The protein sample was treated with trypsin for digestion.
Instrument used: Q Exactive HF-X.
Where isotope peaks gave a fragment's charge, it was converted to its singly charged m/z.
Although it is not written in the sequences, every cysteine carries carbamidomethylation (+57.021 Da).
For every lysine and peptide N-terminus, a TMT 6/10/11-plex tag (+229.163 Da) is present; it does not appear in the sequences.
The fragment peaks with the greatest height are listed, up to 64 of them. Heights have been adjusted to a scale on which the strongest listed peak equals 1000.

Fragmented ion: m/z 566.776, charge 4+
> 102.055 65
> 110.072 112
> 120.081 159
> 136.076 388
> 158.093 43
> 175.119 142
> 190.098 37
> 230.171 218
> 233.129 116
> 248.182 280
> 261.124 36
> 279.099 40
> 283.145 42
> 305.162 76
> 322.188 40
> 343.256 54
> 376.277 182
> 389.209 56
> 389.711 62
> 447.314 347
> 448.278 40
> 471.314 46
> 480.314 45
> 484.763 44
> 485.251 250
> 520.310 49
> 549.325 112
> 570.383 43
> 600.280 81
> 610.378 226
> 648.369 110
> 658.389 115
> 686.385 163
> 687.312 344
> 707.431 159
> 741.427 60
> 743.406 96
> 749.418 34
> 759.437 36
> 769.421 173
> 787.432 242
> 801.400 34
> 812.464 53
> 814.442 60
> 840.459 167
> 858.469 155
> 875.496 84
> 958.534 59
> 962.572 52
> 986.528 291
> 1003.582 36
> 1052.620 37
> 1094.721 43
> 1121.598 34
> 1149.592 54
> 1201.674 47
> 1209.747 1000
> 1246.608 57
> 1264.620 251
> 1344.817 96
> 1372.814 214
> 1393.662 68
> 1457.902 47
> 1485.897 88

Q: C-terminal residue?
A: Arginine, symbol R.

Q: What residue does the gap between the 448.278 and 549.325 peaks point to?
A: The observed gap, 101.047, agrees with the residue mass of threonine (T), 101.048.

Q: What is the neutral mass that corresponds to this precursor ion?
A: The expression (m/z − 1.00728) × 4 evaluates to 2263.075 Da.

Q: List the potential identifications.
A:
1. AFTHTAQYDEAISDYFR | 99%

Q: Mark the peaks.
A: {"y1": 175.119, "y2": 322.188, "y3": 485.251, "y4": 600.280, "y5": 687.312, "b2": 448.278, "b3": 549.325, "b4": 686.385, "b5": 787.432, "b6": 858.469, "b7": 986.528, "b8": 1149.592, "b9": 1264.620, "b10": 1393.662, "y1-NH3": 158.093, "y2-NH3": 305.162, "b5-H2O": 769.421, "b6-H2O": 840.459, "b7-H2O 2+": 484.763, "b9-H2O": 1246.608, "a4": 658.389, "a5": 759.437, "a7": 958.534, "a8": 1121.598, "int. YD": 279.099, "imm. E": 102.055, "imm. H": 110.072, "imm. F": 120.081, "imm. Y": 136.076, "tag ion": 230.171}